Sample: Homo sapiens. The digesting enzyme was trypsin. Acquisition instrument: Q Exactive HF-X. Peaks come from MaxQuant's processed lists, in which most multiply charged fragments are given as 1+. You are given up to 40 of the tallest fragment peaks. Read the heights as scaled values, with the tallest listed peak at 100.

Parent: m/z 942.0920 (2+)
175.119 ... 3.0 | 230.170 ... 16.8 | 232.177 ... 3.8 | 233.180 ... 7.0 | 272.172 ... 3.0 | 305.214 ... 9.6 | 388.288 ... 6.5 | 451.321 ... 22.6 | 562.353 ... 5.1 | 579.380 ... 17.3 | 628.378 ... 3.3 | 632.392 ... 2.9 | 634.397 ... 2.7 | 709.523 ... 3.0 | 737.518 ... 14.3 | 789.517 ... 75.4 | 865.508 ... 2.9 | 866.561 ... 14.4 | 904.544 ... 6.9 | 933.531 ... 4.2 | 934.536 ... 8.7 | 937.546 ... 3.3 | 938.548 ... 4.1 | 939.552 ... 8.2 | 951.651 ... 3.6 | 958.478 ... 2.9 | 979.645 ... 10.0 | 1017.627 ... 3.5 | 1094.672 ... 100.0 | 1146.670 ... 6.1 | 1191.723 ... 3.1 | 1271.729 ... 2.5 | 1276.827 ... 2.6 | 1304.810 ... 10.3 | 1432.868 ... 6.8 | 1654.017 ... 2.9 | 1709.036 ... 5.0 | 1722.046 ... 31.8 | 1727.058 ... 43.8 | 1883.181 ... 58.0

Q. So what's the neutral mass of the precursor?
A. 1882.169 Da. Working: subtract the proton mass 1.00728 from the m/z, then multiply by 2.

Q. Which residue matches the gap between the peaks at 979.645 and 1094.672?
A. Between the peaks lies a gap of 115.027, matching aspartate (D), for which the residue mass is 115.027.

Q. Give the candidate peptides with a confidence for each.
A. (+304.21)-K(+304.21)ELDPIQK(+304.21)
Estimated probability: 0.99

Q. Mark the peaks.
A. 451.321 = y1; 579.380 = y2; 789.517 = y4; 904.544 = y5; 1017.627 = y6; 1146.670 = y7; 737.518 = b1; 866.561 = b2; 979.645 = b3; 1094.672 = b4; 1191.723 = b5; 1304.810 = b6; 1432.868 = b7; 562.353 = y2-NH3; 709.523 = a1; 951.651 = a3; 1883.181 = parent; 305.214 = intact tag

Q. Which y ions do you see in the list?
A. y1, y2, y4, y5, y6 and y7.

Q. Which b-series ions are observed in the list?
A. b1, b2, b3, b4, b5, b6 and b7.